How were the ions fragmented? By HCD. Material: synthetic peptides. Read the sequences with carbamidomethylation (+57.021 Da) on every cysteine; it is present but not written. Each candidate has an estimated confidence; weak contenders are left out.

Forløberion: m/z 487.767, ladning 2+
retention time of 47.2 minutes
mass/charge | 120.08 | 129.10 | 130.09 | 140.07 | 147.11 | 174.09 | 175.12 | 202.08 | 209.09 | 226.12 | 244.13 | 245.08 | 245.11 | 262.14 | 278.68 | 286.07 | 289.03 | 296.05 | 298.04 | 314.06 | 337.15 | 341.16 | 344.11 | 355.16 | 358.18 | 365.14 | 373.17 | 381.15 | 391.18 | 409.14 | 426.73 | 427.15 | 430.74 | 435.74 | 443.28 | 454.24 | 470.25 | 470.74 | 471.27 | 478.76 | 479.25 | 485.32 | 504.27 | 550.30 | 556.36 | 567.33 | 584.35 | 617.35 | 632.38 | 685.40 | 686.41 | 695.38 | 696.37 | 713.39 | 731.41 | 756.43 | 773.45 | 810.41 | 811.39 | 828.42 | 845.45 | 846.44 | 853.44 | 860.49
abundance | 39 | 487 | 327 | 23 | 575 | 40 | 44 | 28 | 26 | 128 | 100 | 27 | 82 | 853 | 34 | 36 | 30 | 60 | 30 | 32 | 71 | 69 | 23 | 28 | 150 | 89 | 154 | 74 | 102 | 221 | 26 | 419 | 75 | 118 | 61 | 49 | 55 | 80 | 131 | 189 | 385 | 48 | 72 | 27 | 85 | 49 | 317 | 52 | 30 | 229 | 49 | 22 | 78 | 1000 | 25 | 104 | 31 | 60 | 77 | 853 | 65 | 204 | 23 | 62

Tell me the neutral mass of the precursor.
It is 973.519 Da, since (m/z − 1.00728) × 2 gives that value.

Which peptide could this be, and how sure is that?
1. NSRILEDK - 0.99

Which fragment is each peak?
129.10: y1-H2O, 130.09: y1-NH3, 147.11: y1, 174.09: a2, 202.08: b2, 244.13: y2-H2O, 245.08: int. ED, 245.11: y2-NH3, 262.14: y2, 341.16: b3-NH3, 358.18: b3, 373.17: y3-H2O, 391.18: y3, 430.74: y7++, 454.24: b4-NH3, 471.27: b4, 478.76: precursor-H2O++, 479.25: precursor-NH3++, 504.27: y4, 556.36: a5, 567.33: b5-NH3, 584.35: b5, 617.35: y5, 685.40: a6, 695.38: b6-H2O, 696.37: b6-NH3, 713.39: b6, 756.43: y6-NH3, 773.45: y6, 810.41: b7-H2O, 811.39: b7-NH3, 828.42: b7, 860.49: y7

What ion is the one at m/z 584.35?
m/z 584.35 represents b5, namely the first 5 residues (NSRIL), charge 1+.

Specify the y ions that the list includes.
y1, y2, y3, y4, y5, y6 and y7.